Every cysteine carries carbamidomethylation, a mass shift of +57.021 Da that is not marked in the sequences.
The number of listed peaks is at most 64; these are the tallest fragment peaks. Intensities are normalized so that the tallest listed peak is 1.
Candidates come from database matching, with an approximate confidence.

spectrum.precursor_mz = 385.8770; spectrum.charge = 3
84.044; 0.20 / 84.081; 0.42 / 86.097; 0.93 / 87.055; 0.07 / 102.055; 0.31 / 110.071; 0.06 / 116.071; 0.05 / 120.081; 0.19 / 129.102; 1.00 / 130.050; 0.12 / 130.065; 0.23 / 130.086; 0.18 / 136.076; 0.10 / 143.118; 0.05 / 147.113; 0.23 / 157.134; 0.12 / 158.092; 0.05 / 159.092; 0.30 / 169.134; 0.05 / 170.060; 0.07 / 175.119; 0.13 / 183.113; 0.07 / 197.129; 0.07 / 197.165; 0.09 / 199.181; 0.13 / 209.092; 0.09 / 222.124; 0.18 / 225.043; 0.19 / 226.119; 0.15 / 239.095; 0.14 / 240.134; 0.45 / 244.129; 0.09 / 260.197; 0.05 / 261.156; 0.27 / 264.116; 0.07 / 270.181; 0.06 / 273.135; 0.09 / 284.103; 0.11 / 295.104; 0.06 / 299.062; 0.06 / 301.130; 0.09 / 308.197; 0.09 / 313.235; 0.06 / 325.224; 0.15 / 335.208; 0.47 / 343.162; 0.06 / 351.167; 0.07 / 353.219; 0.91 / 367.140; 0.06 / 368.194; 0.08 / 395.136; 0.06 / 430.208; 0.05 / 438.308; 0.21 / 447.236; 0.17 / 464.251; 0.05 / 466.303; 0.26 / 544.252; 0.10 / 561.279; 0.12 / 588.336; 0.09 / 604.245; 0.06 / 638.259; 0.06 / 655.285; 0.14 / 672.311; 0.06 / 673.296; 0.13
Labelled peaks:
mz,ion
147.113,y1 +K
261.156,y2 +N
447.236,y3 +W
561.279,y4 +N
240.134,b2 +[-18.0106]-EK
353.219,b3 +L
466.303,b4 +L
129.102,y1-H2O
130.086,y1-NH3
244.129,y2-NH3
430.208,y3-NH3
544.252,y4-NH3
672.311,y5-H2O
673.296,y5-NH3
222.124,b2-H2O
335.208,b3-H2O
84.044,a1
325.224,a3
438.308,a4
273.135,int NW-CO
301.130,int NW
84.081,imm. K-NH3
86.097,imm. L/I
87.055,imm. N
102.055,imm. E
159.092,imm. W
Best candidate: [-18.0106]-EKLLENWNK (99%)
PTMs: cyclisation to pyroglutamate on the N-terminus; Formula: C53H82N14O15; Precursor mass error: +0.7 ppm; Residues the ladder does not order: E1-K2

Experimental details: Taxonomy: Borreliella burgdorferi. Sample details: run type: fraction series; strain: B31-5A4; extract: total proteome, high pH reversed-phase fractionation; fraction: fraction 2.